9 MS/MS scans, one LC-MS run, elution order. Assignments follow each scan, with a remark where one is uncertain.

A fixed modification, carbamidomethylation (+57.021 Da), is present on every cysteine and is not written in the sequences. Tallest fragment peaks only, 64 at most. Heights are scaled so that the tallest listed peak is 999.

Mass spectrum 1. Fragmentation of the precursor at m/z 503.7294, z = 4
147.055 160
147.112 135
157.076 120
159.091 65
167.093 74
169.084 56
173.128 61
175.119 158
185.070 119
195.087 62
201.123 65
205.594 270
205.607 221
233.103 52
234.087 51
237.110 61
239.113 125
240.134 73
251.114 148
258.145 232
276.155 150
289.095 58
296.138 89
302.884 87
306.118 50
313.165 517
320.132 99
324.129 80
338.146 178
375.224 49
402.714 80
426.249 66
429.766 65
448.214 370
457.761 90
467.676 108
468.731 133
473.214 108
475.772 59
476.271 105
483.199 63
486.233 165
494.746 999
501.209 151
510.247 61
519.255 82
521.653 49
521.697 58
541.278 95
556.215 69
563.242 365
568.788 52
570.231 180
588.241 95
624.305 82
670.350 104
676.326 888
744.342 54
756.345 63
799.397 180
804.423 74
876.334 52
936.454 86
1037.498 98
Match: [Delta:H(2)C(2)]-HSSYSCQVTHEGHTVEK
Confidence: probable, 85%
PTMs: an acetaldehyde adduct on the N-terminus; Monoisotopic mass: 2010.8854 Da; Bonds covered: 13 of 16; Observed mass: 2010.888 Da; Residues whose order the peaks leave open: H1-S2, C6-Q7, G12-H13
Peak annotations: y1 = 147.112, b2-H2O = 233.103, b2 = 251.114, y2-H2O = 258.145, y2 = 276.155, internal GHT = 296.138, internal HEG-H2O = 306.118, b3-H2O = 320.132, internal HEG = 324.129, b3 = 338.146, y3 = 375.224, y8^2+ = 468.731, a4 = 473.214, y4 = 476.271, b4-H2O = 483.199, b4 = 501.209, y9-H2O^2+ = 510.247, y9^2+ = 519.255, y10^2+ = 568.788, b5-H2O = 570.231, b5 = 588.241, y11-NH3^2+ = 624.305, y6 = 670.350, y13^2+ = 756.345, y7 = 799.397, b7 = 876.334, y8 = 936.454, y9 = 1037.498

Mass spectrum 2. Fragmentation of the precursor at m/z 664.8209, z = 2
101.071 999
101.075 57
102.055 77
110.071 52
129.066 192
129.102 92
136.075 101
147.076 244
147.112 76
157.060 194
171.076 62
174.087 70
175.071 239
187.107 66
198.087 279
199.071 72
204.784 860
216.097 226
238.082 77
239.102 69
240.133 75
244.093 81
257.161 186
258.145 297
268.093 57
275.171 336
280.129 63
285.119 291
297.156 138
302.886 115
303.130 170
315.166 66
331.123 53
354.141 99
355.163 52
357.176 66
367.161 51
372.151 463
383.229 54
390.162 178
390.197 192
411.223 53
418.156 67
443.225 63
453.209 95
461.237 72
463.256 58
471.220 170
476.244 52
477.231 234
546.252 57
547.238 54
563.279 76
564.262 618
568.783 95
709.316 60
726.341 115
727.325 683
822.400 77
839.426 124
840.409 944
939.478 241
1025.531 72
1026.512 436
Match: SSQSVLYSSN[Deamidated]QK
Confidence: confident, 99%
PTMs: deamidation on N10; Monoisotopic mass: 1327.6256 Da; Bonds covered: 10 of 11; Observed mass: 1327.627 Da; Residues whose order the peaks leave open: none
Peak annotations: Q immonium = 101.071, y1-H2O = 129.102, Y immonium = 136.075, a2 = 147.076, y1 = 147.112, b2-H2O = 157.060, b2 = 175.071, internal SV = 187.107, internal SQ-H2O = 198.087, internal SQ = 216.097, internal N[Deamidated]Q = 244.093, y2-H2O = 257.161, y2-NH3 = 258.145, y2 = 275.171, b3-H2O = 285.119, internal QSV-H2O = 297.156, b3 = 303.130, internal QSV = 315.166, internal SN[Deamidated]Q = 331.123, y6-H2O^2+ = 355.163, b4-H2O = 372.151, b4 = 390.162, y3 = 390.197, internal SSN[Deamidated]Q = 418.156, y8-H2O^2+ = 461.237, internal SVLY = 463.256, b5-H2O = 471.220, y4 = 477.231, y5-H2O = 546.252, y5-NH3 = 547.238, y5 = 564.262, y10-H2O^2+ = 568.783, y6-H2O = 709.316, y6 = 727.325, y7-H2O = 822.400, y7 = 840.409, y8 = 939.478, y9 = 1026.512

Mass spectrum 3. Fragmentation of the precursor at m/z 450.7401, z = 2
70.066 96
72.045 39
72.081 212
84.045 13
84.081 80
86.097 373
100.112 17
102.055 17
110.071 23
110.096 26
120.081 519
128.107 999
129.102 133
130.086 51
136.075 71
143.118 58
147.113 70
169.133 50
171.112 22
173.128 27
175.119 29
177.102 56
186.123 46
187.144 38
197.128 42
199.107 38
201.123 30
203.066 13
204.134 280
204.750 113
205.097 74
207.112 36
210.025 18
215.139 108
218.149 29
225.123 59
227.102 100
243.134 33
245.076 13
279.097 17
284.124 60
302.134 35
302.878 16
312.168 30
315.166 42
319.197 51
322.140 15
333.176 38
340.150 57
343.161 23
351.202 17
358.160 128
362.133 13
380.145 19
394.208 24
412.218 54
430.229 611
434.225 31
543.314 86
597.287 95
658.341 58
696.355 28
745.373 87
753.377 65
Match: [Acetyl]-LSDIPEGK
Confidence: probable, 90%
PTMs: acetylation on the N-terminus; Monoisotopic mass: 899.4600 Da; Bonds covered: 7 of 7; Protein: Cytochrome b-c1 complex subunit Rieske, mitochondrial (Uqcrfs1, Q9CR68); Position in protein: 156-163; Taxon: Mus musculus; Observed mass: 899.466 Da; Residues whose order the peaks leave open: none
Peak annotations: P immonium = 70.066, E-H2O immonium = 84.045, K-NH3 immonium = 84.081, L/I immonium = 86.097, E immonium = 102.055, a1 = 128.107, y1-H2O = 129.102, y1-NH3 = 130.086, y1 = 147.113, y2-H2O = 186.123, internal PE-CO = 199.107, internal SD = 203.066, y2 = 204.134, a2 = 215.139, b2-H2O = 225.123, internal PE = 227.102, b2 = 243.134, internal PEG = 284.124, y3-H2O = 315.166, y3 = 333.176, b3-H2O = 340.150, b3 = 358.160, y4-H2O = 412.218, y4 = 430.229, y5 = 543.314, y6 = 658.341, y7 = 745.373

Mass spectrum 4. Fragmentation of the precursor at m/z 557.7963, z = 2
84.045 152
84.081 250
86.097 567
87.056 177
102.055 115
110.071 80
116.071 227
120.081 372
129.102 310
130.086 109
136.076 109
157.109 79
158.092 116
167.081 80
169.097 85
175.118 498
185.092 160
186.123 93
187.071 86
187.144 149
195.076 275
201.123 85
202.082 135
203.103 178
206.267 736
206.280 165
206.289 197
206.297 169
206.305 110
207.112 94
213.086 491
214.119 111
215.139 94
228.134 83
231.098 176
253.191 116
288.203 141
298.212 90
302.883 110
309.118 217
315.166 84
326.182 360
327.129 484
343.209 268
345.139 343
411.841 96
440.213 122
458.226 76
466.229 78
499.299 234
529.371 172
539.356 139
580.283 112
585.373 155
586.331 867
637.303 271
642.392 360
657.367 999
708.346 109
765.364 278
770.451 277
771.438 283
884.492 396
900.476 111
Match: [Acetyl]-TSNLASGVPAR
Confidence: likely, 80%
Observed mass: 1113.578 Da
Peak annotations: L/I immonium = 86.097, N immonium = 87.056, a1 = 116.071, y1-H2O = 157.109, y1-NH3 = 158.092, internal PA = 169.097, y1 = 175.118, internal SN = 202.082, a2 = 203.103, b2-H2O = 213.086, internal NL = 228.134, b2 = 231.098, internal SNL = 315.166, y3-NH3 = 326.182, b3-H2O = 327.129, y3 = 343.209, b3 = 345.139, b4-H2O = 440.213, b4 = 458.226, y5 = 499.299, y6 = 586.331, y7 = 657.367, y8 = 770.451, y9 = 884.492

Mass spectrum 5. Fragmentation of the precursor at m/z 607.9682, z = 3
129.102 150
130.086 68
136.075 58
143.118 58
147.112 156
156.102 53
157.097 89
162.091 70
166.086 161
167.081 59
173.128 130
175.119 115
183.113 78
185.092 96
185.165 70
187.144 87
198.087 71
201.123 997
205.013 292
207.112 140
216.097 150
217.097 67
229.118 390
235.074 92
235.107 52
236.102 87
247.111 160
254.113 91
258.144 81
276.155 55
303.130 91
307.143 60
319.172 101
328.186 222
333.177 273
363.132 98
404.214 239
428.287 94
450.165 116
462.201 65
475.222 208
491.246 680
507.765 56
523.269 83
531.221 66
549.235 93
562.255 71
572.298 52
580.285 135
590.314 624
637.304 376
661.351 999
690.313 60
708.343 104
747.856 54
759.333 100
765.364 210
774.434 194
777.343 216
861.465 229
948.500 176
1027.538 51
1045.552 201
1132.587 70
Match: DIVM[Oxidation]SQSPSSLAVSAGEK
Confidence: likely, 75%
Observed mass: 1820.883 Da
Peak annotations: y1-H2O = 129.102, y1-NH3 = 130.086, y1 = 147.112, internal SP-CO = 157.097, internal SP-H2O = 167.081, internal SP = 185.092, internal SQ-H2O = 198.087, a2 = 201.123, internal SQ = 216.097, b2 = 229.118, internal M[Oxidation]S = 235.074, internal VM[Oxidation] = 247.111, y2-H2O = 258.144, y2 = 276.155, internal SQS = 303.130, b3 = 328.186, y3 = 333.177, internal M[Oxidation]SQ = 363.132, y4 = 404.214, internal M[Oxidation]SQS = 450.165, internal VM[Oxidation]SQ = 462.201, b4 = 475.222, y5 = 491.246, b5 = 562.255, y6-H2O = 572.298, y6 = 590.314, y7 = 661.351, b6 = 690.313, y15^2+ = 747.856, b7-H2O = 759.333, y8 = 774.434, b7 = 777.343, y9 = 861.465, y10 = 948.500, y11-H2O = 1027.538, y11 = 1045.552, y12 = 1132.587

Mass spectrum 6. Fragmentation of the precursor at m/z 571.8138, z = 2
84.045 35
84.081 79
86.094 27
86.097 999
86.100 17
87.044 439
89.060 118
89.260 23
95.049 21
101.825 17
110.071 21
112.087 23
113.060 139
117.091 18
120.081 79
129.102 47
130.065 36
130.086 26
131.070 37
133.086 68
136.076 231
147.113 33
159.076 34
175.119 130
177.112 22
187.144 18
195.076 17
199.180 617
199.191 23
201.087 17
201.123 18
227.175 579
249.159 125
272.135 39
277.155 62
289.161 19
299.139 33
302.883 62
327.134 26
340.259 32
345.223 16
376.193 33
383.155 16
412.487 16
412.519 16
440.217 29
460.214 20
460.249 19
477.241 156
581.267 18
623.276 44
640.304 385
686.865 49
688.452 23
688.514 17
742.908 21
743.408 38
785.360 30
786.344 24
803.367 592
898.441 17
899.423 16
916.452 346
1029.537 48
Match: LLIYYTSNR
Confidence: likely, 75%
Observed mass: 1141.613 Da
Peak annotations: L/I immonium = 86.097, R-NH3 immonium = 112.087, Y immonium = 136.076, y1 = 175.119, a2 = 199.180, b2 = 227.175, internal IY-CO = 249.159, y2-NH3 = 272.135, internal IY = 277.155, y2 = 289.161, internal YY-CO = 299.139, internal YY = 327.134, b3 = 340.259, y3 = 376.193, internal IYY = 440.217, y4-NH3 = 460.214, y4 = 477.241, y5-NH3 = 623.276, y5 = 640.304, y6-H2O = 785.360, y6-NH3 = 786.344, y6 = 803.367, y7-H2O = 898.441, y7-NH3 = 899.423, y7 = 916.452, y8 = 1029.537

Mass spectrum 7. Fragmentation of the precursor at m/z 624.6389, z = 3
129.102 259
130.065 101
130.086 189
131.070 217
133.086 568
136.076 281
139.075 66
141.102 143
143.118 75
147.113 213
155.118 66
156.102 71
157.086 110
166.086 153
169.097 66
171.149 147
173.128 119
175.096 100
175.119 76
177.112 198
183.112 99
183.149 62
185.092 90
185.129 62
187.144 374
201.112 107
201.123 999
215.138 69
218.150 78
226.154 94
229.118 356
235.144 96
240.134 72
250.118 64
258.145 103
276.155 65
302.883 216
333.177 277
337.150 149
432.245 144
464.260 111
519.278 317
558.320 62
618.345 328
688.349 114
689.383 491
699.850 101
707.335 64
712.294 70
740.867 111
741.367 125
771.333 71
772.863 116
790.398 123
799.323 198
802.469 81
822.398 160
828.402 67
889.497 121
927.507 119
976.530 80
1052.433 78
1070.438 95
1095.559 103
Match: unidentified
Observed mass: 1870.895 Da

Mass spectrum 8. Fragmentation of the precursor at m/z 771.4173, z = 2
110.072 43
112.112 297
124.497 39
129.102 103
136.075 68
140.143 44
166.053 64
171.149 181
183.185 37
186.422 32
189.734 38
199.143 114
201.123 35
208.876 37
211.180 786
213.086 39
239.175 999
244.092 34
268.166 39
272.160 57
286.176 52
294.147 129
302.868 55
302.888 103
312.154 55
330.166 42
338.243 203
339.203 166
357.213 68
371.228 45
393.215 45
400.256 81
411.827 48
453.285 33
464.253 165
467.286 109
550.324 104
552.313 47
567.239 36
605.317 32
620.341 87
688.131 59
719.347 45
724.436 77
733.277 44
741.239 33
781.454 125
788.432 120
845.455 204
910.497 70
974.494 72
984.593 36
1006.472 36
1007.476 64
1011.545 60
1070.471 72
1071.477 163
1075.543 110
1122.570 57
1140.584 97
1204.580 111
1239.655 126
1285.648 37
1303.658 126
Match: [Delta:H(2)C(2)]-VLVETEGPAGVAVM[Oxidation]K
Confidence: likely, 80%
Observed mass: 1540.820 Da
Peak annotations: y1-H2O = 129.102, a2 = 211.180, b2 = 239.175, y2 = 294.147, internal VET-H2O = 312.154, internal VET = 330.166, b3 = 338.243, y3 = 393.215, y4-CH4SO = 400.256, y4 = 464.253, b4 = 467.286, b5-H2O = 550.324, y6 = 620.341, y8-CH4SO = 724.436, y9-CH4SO = 781.454, y8 = 788.432, y9 = 845.455, y10-CH4SO = 910.497, y10 = 974.494, y11-CH4SO = 1011.545, y11 = 1075.543, y12-CH4SO = 1140.584, y12 = 1204.580, y13-CH4SO = 1239.655, y13-H2O = 1285.648, y13 = 1303.658

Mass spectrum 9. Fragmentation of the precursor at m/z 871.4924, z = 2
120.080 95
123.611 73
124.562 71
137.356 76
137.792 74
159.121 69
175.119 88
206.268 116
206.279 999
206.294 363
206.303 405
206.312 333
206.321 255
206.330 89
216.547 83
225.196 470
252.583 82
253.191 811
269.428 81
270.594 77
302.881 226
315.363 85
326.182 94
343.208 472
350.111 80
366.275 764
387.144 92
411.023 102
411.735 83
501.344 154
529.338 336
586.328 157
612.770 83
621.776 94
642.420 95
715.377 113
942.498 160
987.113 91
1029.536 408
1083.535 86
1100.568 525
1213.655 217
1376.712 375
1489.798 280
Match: [Delta:H(2)C(2)]-LLIYLASNLESGVPAR
Confidence: probable, 85%
PTMs: an acetaldehyde adduct on the N-terminus; Monoisotopic mass: 1740.9774 Da; Bonds covered: 10 of 15; Observed mass: 1740.970 Da; Residues whose order the peaks leave open: L1-L2, N8-L9, S11-V13, P14-A15
Peak annotations: y1 = 175.119, a2 = 225.196, b2 = 253.191, y3-NH3 = 326.182, y3 = 343.208, b3 = 366.275, a4 = 501.344, b4 = 529.338, y6 = 586.328, b5 = 642.420, y7 = 715.377, y9 = 942.498, y10 = 1029.536, y11-NH3 = 1083.535, y11 = 1100.568, y12 = 1213.655, y13 = 1376.712, y14 = 1489.798

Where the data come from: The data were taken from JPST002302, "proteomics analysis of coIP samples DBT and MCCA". The sample was taken from Mus musculus. Recorded for this sample: treatment: IgG control pull-down. Proteolysis was carried out with trypsin. The instrument in this experiment was Q Exactive; ions were fragmented by HCD.